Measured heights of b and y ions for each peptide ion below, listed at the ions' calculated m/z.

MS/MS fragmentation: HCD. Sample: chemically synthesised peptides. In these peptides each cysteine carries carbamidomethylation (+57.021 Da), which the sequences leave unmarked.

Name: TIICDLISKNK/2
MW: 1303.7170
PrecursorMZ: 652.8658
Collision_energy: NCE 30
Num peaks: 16
147.113 7 y1
215.139 91 b2
261.156 14 y2
328.223 15 b3
389.251 10 y3
476.283 35 y4
489.258 20 y8++
545.800 98 y9++
589.367 15 y5
602.342 11 y10++
603.281 8 b5
702.451 15 y6
716.365 6 b6
817.478 31 y7
977.508 85 y8
1090.593 100 y9

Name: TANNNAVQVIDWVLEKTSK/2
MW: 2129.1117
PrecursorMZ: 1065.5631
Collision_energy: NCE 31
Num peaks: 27
147.113 11 y1
173.092 16 b2
234.145 28 y2
287.135 14 b3
335.193 63 y3
401.178 37 b4
463.287 76 y4
515.221 39 b5
586.258 62 b6
592.330 66 y5
685.326 37 b7
705.414 100 y6
804.483 47 y7
813.385 23 b8
865.478 3 y15++
912.453 29 b9
922.499 13 y16++
979.521 17 y17++
990.562 93 y8
1025.537 12 b10
1105.589 71 y9
1140.564 9 b11
1218.673 87 y10
1317.741 62 y11
1445.800 74 y12
1544.868 36 y13
1615.905 15 y14

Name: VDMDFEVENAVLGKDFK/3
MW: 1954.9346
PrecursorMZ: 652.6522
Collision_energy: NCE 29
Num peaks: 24
147.113 24 y1
215.103 68 b2
294.181 41 y2
346.143 4 b3
354.208 5 y6++
409.208 9 y3
461.170 14 b4
496.282 3 y9++
537.303 4 y4
560.803 7 y10++
594.325 23 y5
610.338 28 y11++
674.859 34 y12++
707.409 27 y6
737.281 5 b6
748.393 59 y13++
805.907 71 y14++
871.427 100 y15++
877.514 8 y8
928.940 93 y16++
991.557 12 y9
1120.600 16 y10
1219.668 7 y11
1348.711 4 y12

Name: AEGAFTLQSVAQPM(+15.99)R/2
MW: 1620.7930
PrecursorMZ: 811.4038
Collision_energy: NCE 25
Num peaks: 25
175.119 5 y1
201.087 5 b2
258.108 14 b3
322.154 1 y2
329.146 15 b4
419.207 100 y3
476.214 11 b5
547.266 36 y4
577.262 11 b6
618.303 52 y5
647.335 6 y11++
690.346 14 b7
711.364 6 y13++
717.371 21 y6
804.403 53 y7
818.404 18 b8
905.436 7 b9
932.462 66 y8
1004.505 11 b10
1045.546 36 y9
1075.542 11 b11
1146.594 43 y10
1203.600 21 b12
1293.662 18 y11
1421.721 3 y13

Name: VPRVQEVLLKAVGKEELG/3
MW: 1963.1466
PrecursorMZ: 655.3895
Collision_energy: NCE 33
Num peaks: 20
189.123 27 y2
197.128 46 b2
355.203 33 b6++
404.737 20 b7++
461.279 16 b8++
465.766 22 y9++
617.388 59 b11++
632.325 35 y6
666.922 22 b12++
695.432 12 b13++
709.399 73 b6
731.393 26 y7
759.480 20 b14++
802.430 45 y8
808.468 75 b7
888.523 25 b16++
921.552 99 b8
930.525 39 y9
1034.636 100 b9
1043.609 18 y10

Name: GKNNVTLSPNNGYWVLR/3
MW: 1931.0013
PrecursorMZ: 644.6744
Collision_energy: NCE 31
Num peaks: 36
175.119 32 y1
186.124 13 b2
287.179 3 y4++
288.203 29 y2
300.167 4 b3
307.666 2 b6++
364.208 2 b7++
368.711 2 y5++
387.271 38 y3
407.725 2 b8++
414.210 4 b4
454.243 2 y7++
456.251 3 b9++
511.264 2 y8++
513.272 20 b10++
513.278 20 b5
559.791 55 y9++
570.294 5 b11++
573.351 100 y4
598.805 3 b12++
603.307 16 y10++
614.326 16 b6
680.336 3 b13++
727.410 18 b7
736.414 29 y5
793.436 57 y6
814.442 22 b8
816.928 3 y14++
879.452 2 b16++
907.478 41 y7
911.495 1 b9
1021.521 26 y8
1025.537 6 b10
1118.574 27 y9
1196.602 2 b12
1205.606 7 y10

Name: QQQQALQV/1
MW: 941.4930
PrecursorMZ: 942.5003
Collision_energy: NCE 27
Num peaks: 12
246.145 18 y2
257.124 85 b2
359.229 10 y3
385.183 87 b3
430.266 7 y4
513.242 44 b4
558.325 24 y5
584.279 87 b5
686.383 28 y6
697.363 100 b6
814.442 5 y7
825.421 57 b7

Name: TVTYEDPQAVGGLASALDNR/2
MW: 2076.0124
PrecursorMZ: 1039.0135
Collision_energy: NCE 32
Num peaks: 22
175.119 8 y1
201.123 22 b2
289.162 33 y2
302.171 17 b3
404.189 10 y3
517.273 8 y4
588.310 7 y5
594.277 6 b5
675.342 17 y6
684.865 17 y14++
709.304 9 b6
746.379 21 y7
859.463 7 y8
916.485 17 y9
973.506 100 y10
988.490 4 y19++
1072.575 42 y11
1143.612 21 y12
1271.670 7 y13
1368.723 74 y14
1483.750 16 y15
1612.792 7 y16

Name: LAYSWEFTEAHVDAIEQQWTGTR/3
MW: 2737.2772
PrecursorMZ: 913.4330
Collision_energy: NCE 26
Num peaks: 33
175.119 8 y1
185.128 42 b2
276.167 3 y2
333.188 9 y3
348.192 15 b3
434.236 10 y4
435.224 15 b4
620.315 15 y5
621.303 8 b5
748.374 16 y6
750.346 3 b6
770.879 10 y13++
775.352 3 b13++
806.397 9 y14++
870.919 8 y15++
876.432 17 y7
897.414 2 b7
921.442 24 y16++
994.977 39 y17++
995.963 31 b17++
1005.475 25 y8
1059.498 50 y18++
1059.992 86 b18++
1118.559 11 y9
1152.538 39 y19++
1153.032 100 b19++
1189.596 10 y10
1196.054 51 y20++
1277.585 36 y21++
1304.623 22 y11
1313.104 11 y22++
1403.691 12 y12
1540.750 6 y13

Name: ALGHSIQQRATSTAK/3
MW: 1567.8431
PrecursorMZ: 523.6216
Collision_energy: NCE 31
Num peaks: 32
147.113 20 y1
185.128 14 b2
218.150 7 y2
242.150 3 b3
319.198 2 y3
367.711 1 y7++
379.209 7 b4
406.230 2 y4
431.741 2 y8++
466.241 4 b5
495.770 6 y9++
496.275 4 b9++
507.277 2 y5
531.794 2 b10++
552.312 13 y10++
578.314 3 y6
579.325 2 b6
582.318 6 b11++
595.828 67 y11++
625.834 5 b12++
664.357 19 y12++
676.357 11 b13++
692.868 100 y13++
707.383 1 b7
711.876 8 b14++
749.410 3 y14++
862.474 2 y8
990.533 3 y9
991.543 2 b9
1062.580 1 b10
1103.617 2 y10
1190.649 4 y11

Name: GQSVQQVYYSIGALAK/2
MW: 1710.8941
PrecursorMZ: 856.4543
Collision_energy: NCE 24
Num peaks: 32
147.113 6 y1
186.087 23 b2
218.150 12 y2
273.119 21 b3
331.234 12 y3
372.188 13 b4
402.271 7 y4
459.293 30 y5
500.246 11 b5
572.377 10 y6
606.835 1 y11++
628.305 13 b6
659.409 30 y7
670.864 11 y12++
720.398 4 y13++
727.373 26 b7
763.914 6 y14++
822.472 38 y8
890.437 8 b8
985.535 100 y9
1053.500 5 b9
1084.604 46 y10
1140.532 2 b10
1212.662 42 y11
1253.616 2 b11
1310.638 1 b12
1340.721 47 y12
1381.675 3 b13
1439.789 7 y13
1494.759 2 b14
1526.821 8 y14
1565.796 1 b15

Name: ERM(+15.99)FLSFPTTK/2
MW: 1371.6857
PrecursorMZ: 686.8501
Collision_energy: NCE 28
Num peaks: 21
147.113 39 y1
248.160 61 y2
286.151 8 b2
349.208 6 y3
390.689 2 b6++
446.261 100 y4
464.223 5 b7++
512.750 4 b8++
544.278 2 y9++
580.255 3 b4
593.329 18 y5
622.329 47 y10++
680.361 20 y6
693.339 14 b5
780.371 19 b6
793.445 5 y7
927.439 87 b7
940.514 5 y8
1087.549 5 y9
1125.540 21 b9
1226.587 12 b10

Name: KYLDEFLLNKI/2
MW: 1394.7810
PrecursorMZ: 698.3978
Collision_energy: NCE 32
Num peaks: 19
132.102 7 y1
260.197 100 y2
292.166 29 b2
374.240 69 y3
374.242 69 y6++
405.250 28 b3
487.324 30 y4
520.277 26 b4
600.408 13 y5
649.319 25 b5
747.476 10 y6
796.388 55 b6
876.519 16 y7
909.472 95 b7
991.546 31 y8
1022.556 56 b8
1104.630 38 y9
1136.599 25 b9
1267.693 26 y10